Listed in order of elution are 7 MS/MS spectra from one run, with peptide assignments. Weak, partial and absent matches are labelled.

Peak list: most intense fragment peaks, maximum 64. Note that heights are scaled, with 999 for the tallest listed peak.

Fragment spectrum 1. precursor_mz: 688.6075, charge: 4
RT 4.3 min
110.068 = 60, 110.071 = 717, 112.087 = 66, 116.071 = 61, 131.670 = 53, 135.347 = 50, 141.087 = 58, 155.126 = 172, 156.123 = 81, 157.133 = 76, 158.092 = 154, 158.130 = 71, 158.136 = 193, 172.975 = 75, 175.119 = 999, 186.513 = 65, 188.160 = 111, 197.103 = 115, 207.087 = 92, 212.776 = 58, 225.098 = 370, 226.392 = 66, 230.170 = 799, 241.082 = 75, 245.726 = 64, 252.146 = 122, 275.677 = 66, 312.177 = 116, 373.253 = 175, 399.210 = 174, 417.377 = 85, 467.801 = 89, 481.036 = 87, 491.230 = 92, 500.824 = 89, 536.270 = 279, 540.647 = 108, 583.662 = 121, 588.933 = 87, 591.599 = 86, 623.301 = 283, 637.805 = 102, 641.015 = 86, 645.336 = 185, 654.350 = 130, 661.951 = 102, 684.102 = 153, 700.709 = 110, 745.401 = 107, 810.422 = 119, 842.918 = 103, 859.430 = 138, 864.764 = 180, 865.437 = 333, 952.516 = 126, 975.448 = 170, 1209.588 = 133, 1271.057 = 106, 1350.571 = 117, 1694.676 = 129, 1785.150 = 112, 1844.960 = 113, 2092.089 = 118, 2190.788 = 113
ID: [TMT6plex]-GK[TMT6plex]EEEEEK[TMT6plex]EQSHSHSHR via the M+1 peak
Confidence: confident
Calculated monoisotopic mass: 2749.3988 Da
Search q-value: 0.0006
Precursor neutral mass: 2750.401 Da (M+1 peak)
Order not shown by the fragments: G1-E7, K8-E9, S11-H12
Fragment ions: 175.119 -> y1, 312.177 -> y2, 399.210 -> y3, 536.270 -> y4, 623.301 -> y5, 975.448 -> y8, 645.336 -> b7^2+, 952.516 -> b10^2+, 859.430 -> b16^3+, 158.092 -> y1-NH3, 684.102 -> precursor-NH3^4+, 110.071 -> imm. H, 112.087 -> imm. R-NH3, 230.170 -> tag ion

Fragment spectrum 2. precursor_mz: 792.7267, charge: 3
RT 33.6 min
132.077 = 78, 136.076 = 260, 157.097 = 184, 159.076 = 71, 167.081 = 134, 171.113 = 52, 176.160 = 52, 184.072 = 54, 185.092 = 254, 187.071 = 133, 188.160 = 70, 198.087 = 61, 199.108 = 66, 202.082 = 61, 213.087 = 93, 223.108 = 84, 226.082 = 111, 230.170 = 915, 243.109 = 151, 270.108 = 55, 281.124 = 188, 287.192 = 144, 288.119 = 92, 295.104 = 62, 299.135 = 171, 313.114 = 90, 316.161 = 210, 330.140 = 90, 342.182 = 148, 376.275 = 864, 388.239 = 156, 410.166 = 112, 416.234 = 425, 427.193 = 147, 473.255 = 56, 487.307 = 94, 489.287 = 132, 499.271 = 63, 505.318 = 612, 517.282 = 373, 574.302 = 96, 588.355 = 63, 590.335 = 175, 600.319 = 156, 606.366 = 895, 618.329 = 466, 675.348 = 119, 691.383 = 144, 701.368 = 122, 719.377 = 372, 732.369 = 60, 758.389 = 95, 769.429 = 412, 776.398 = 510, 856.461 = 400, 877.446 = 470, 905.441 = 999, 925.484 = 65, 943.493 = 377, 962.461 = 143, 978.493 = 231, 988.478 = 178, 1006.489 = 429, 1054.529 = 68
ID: [TMT6plex]-GETTTGETPSNQSSYTEK[TMT6plex] via the M+1 peak
Confidence: confident
Calculated monoisotopic mass: 2374.1542 Da
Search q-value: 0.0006
Taxon: Pisum sativum
Precursor neutral mass: 2375.158 Da (M+1 peak)
Order not shown by the fragments: P9-Q12
Fragment ions: 376.275 -> y1, 505.318 -> y2, 606.366 -> y3, 769.429 -> y4, 856.461 -> y5, 943.493 -> y6, 287.192 -> b1, 416.234 -> b2, 517.282 -> b3, 618.329 -> b4, 719.377 -> b5, 776.398 -> b6, 905.441 -> b7, 1006.489 -> b8, 487.307 -> y2-H2O, 588.355 -> y3-H2O, 925.484 -> y6-H2O, 1054.529 -> y7-NH3, 499.271 -> b3-H2O, 600.319 -> b4-H2O, 701.368 -> b5-H2O, 758.389 -> b6-H2O, 988.478 -> b8-H2O, 388.239 -> a2, 489.287 -> a3, 590.335 -> a4, 691.383 -> a5, 877.446 -> a7, 978.493 -> a8, 157.097 -> int PS-CO, 159.076 -> int TG, 167.081 -> int PS-H2O, 171.113 -> int TP-CO, 184.072 -> int SN-H2O, 185.092 -> int PS, 187.071 -> int GE, 199.108 -> int TP, 202.082 -> int SN, 243.109 -> int NQ, 270.108 -> int TGE-H2O, 281.124 -> int PSN-H2O, 288.119 -> int TGE, 299.135 -> int PSN, 330.140 -> int SNQ, 427.193 -> int PSNQ, 136.076 -> imm. Y, 230.170 -> tag ion

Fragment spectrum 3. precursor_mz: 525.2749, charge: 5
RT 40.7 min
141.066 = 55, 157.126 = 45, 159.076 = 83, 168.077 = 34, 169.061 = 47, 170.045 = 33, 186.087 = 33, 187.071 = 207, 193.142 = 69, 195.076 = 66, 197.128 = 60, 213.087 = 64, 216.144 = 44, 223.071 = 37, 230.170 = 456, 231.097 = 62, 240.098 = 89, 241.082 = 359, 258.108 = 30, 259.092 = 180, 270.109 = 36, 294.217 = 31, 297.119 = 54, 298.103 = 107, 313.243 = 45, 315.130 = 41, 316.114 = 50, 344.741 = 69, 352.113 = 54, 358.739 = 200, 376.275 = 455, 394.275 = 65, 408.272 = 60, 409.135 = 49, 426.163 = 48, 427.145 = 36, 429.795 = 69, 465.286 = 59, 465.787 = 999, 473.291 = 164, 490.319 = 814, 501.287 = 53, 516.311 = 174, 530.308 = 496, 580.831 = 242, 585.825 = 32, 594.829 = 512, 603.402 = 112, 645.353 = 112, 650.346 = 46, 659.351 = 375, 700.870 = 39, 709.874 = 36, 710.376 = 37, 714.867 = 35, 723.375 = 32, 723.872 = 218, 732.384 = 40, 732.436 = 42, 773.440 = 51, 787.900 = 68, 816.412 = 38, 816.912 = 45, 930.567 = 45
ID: [TMT6plex]-K[TMT6plex]EVDEEEEQGEEEINK[TMT6plex] via the M+1 peak
Confidence: confident
Calculated monoisotopic mass: 2620.3324 Da
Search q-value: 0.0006
Taxon: Pisum sativum
Precursor neutral mass: 2621.338 Da (M+1 peak)
Order not shown by the fragments: none
Fragment ions: 376.275 -> y1, 490.319 -> y2, 603.402 -> y3, 294.217 -> b1^2+, 358.739 -> b2^2+, 408.272 -> b3^2+, 930.567 -> b4, 465.787 -> b4^2+, 530.308 -> b5^2+, 594.829 -> b6^2+, 659.351 -> b7^2+, 723.872 -> b8^2+, 787.900 -> b9^2+, 816.412 -> b10^2+, 473.291 -> y2-NH3, 585.825 -> b6-H2O^2+, 650.346 -> b7-H2O^2+, 714.867 -> b8-H2O^2+, 159.076 -> int GE-CO, 169.061 -> int GE-H2O, 186.087 -> int QG, 187.071 -> int GE, 231.097 -> int EE-CO, 240.098 -> int EQ-H2O, 241.082 -> int EE-H2O, 258.108 -> int EQ, 259.092 -> int EE, 297.119 -> int EQG-H2O, 298.103 -> int GEE-H2O, 315.130 -> int EQG, 316.114 -> int GEE, 230.170 -> tag ion, 816.912 -> b10^2+ iso1

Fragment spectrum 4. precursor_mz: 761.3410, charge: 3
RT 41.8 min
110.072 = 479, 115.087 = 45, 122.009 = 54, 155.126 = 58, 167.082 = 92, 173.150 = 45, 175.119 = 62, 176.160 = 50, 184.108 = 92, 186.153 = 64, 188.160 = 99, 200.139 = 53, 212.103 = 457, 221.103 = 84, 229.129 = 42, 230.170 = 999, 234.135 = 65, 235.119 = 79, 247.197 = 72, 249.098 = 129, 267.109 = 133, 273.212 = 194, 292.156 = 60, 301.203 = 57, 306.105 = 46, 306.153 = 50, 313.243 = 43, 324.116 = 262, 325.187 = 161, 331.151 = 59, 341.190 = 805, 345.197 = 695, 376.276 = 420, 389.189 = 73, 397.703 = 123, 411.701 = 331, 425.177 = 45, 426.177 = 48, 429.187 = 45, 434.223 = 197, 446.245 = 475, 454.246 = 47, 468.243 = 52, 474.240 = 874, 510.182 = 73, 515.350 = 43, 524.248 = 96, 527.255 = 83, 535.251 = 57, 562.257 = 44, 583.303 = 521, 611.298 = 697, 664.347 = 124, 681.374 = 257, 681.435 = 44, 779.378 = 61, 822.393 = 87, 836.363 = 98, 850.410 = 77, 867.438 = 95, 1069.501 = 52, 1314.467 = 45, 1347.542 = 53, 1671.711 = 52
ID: [+229.1629]-DEHPNLC[+45.9877]ESDADC[+45.9877]RK[+229.1629]
Confidence: fairly confident
Precursor neutral mass: 2281.001 Da
Fragment ions: 376.276 -> y1, 681.374 -> y3, 341.190 -> y3^2+, 867.438 -> y5, 434.223 -> y5^2+, 1069.501 -> y7, 535.251 -> y7^2+, 1347.542 -> y9, 1671.711 -> y12, 836.363 -> y12^2+, 345.197 -> b1, 474.240 -> b2, 611.298 -> b3, 306.153 -> b3^2+, 822.393 -> b5, 411.701 -> b5^2+, 468.243 -> b6^2+, 515.350 -> y2-NH3, 664.347 -> y3-NH3, 779.378 -> y4-NH3, 850.410 -> y5-NH3, 446.245 -> a2, 583.303 -> a3, 184.108 -> int PN-CO, 212.103 -> int PN, 235.119 -> int HP, 249.098 -> int EH-H2O, 267.109 -> int EH, 306.105 -> int C[+45.9877]R, 325.187 -> int PNL, 110.072 -> imm. H, 230.170 -> tag ion

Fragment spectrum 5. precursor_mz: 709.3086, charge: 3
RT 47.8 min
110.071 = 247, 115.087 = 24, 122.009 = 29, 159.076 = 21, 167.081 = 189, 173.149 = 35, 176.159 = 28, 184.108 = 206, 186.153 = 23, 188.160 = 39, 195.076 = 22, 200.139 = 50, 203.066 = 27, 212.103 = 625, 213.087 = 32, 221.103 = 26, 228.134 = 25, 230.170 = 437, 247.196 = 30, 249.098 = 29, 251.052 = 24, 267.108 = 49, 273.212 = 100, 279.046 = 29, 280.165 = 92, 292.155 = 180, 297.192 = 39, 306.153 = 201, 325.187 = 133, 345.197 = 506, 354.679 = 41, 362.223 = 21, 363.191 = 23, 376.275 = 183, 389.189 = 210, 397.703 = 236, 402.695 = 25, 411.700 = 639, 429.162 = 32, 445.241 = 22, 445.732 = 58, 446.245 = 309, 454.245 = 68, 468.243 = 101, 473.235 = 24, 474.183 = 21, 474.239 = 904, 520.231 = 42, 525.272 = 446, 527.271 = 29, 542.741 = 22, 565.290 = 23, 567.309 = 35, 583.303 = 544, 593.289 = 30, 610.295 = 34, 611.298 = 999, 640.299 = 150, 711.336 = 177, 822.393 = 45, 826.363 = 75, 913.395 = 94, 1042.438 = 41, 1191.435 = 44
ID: [+229.1629]-DEHPNLC[+45.9877]ESDADC[+45.9877]K[+229.1629]
Confidence: fairly confident
Precursor neutral mass: 2124.904 Da
Fragment ions: 376.275 -> y1, 525.272 -> y2, 640.299 -> y3, 711.336 -> y4, 826.363 -> y5, 913.395 -> y6, 1042.438 -> y7, 1191.435 -> y8, 345.197 -> b1, 474.239 -> b2, 611.298 -> b3, 306.153 -> b3^2+, 354.679 -> b4^2+, 822.393 -> b5, 411.700 -> b5^2+, 468.243 -> b6^2+, 542.741 -> b7^2+, 593.289 -> b3-H2O, 402.695 -> b5-H2O^2+, 446.245 -> a2, 583.303 -> a3, 184.108 -> int PN-CO, 200.139 -> int NL-CO, 203.066 -> int SD, 212.103 -> int PN, 228.134 -> int NL, 249.098 -> int EH-H2O, 251.052 -> int C[+45.9877]E-CO, 267.108 -> int EH, 279.046 -> int C[+45.9877]E, 325.187 -> int PNL, 474.183 -> int PNLC[+45.9877], 110.071 -> imm. H, 230.170 -> tag ion

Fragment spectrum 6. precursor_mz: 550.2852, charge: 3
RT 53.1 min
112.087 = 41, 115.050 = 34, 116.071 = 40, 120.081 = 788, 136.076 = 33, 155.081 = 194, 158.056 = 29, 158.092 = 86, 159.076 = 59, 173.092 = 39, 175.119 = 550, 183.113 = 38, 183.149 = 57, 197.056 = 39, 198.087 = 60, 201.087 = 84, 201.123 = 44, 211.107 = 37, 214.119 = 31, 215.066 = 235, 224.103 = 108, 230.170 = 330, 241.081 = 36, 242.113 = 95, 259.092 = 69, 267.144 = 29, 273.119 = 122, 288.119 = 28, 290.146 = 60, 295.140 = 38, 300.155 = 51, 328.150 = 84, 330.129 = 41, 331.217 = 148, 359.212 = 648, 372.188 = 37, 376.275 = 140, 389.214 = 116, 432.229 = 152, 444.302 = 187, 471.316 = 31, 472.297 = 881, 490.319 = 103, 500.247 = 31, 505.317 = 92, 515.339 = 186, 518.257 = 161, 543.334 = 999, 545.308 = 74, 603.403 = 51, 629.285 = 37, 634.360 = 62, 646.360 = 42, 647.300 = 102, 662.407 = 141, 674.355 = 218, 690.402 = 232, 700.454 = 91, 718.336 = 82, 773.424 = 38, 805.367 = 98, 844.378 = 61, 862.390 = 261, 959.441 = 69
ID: [TMT6plex]-ELAFPGSAQ[Deamidated]EVDR
Confidence: confident
Calculated monoisotopic mass: 1647.8307 Da
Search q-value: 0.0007
Precursor neutral mass: 1647.834 Da
Order not shown by the fragments: none
Fragment ions: 175.119 -> y1, 290.146 -> y2, 389.214 -> y3, 518.257 -> y4, 647.300 -> y5, 718.336 -> y6, 805.367 -> y7, 862.390 -> y8, 959.441 -> y9, 359.212 -> b1, 472.297 -> b2, 543.334 -> b3, 690.402 -> b4, 158.092 -> y1-NH3, 273.119 -> y2-NH3, 372.188 -> y3-NH3, 500.247 -> y4-H2O, 629.285 -> y5-H2O, 844.378 -> y8-H2O, 331.217 -> a1, 444.302 -> a2, 515.339 -> a3, 662.407 -> a4, 155.081 -> int PG, 159.076 -> int SA, 173.092 -> int AQ[Deamidated]-CO, 201.087 -> int AQ[Deamidated], 224.103 -> int PGS-H2O, 241.081 -> int Q[Deamidated]E-H2O, 242.113 -> int PGS, 259.092 -> int Q[Deamidated]E, 288.119 -> int SAQ[Deamidated], 330.129 -> int AQ[Deamidated]E, 112.087 -> imm. R-NH3, 120.081 -> imm. F, 230.170 -> tag ion

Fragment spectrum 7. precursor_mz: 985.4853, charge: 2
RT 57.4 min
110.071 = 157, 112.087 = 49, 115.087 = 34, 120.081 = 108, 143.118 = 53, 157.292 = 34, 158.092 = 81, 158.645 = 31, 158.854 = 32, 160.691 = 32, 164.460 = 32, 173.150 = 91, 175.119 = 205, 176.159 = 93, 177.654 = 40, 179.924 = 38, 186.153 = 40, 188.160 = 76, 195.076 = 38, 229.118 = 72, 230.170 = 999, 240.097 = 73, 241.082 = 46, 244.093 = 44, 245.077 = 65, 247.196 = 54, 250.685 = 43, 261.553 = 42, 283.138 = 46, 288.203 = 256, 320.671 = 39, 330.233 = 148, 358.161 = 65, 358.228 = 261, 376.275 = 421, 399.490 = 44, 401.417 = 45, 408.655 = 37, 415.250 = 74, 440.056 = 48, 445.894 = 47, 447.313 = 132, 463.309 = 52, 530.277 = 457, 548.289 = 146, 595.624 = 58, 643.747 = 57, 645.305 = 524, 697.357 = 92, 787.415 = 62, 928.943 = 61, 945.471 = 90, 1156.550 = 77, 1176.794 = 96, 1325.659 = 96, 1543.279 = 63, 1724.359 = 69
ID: [+229.1629]-QGDN[+0.9840]GLEETVC[+45.9877]TAK[+229.1629]
Confidence: tentative
Precursor neutral mass: 1968.956 Da
Fragment ions: 376.275 -> y1, 447.313 -> y2, 697.357 -> y4, 1325.659 -> y10, 358.228 -> b1, 415.250 -> b2, 530.277 -> b3, 645.305 -> b4, 330.233 -> a1, 230.170 -> tag ion

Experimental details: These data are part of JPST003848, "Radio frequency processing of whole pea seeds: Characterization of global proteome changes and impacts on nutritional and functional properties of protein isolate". The sample was sourced from Lathyrus oleraceus subsp. oleraceus. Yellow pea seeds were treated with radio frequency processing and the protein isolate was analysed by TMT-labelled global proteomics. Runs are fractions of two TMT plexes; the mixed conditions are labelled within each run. Sample conditions: material: seed protein isolate. Digested with trypsin. Setup: Q Exactive, HCD.